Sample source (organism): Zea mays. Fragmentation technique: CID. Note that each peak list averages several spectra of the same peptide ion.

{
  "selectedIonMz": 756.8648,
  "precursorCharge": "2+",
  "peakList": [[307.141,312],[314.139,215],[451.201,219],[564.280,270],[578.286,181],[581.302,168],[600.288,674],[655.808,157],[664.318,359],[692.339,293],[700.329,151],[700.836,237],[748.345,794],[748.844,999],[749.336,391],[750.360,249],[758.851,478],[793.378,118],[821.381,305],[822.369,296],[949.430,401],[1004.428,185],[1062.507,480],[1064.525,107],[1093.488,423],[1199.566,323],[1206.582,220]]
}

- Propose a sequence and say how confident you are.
  NAQHLQENSALC(+57.02)K, near certain

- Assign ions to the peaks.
  307.141 y2 +C(+57.02)K
578.286 y5 +SAL
949.430 y8 +QEN
1062.507 y9 +L
1199.566 y10 +H
600.288 y10(2+)
664.318 y11(2+) +Q
314.139 b3 +NAQ
451.201 b4 +H
564.280 b5 +L
692.339 b6 +Q
821.381 b7 +E
1093.488 b10 +NSA
1206.582 b11 +L
655.808 y11-NH3(2+)
1004.428 b9-H2O
793.378 a7
748.345 p-NH3(2+)
748.844 p-NH3(2+) 13C
749.336 p-NH3(2+) 13C2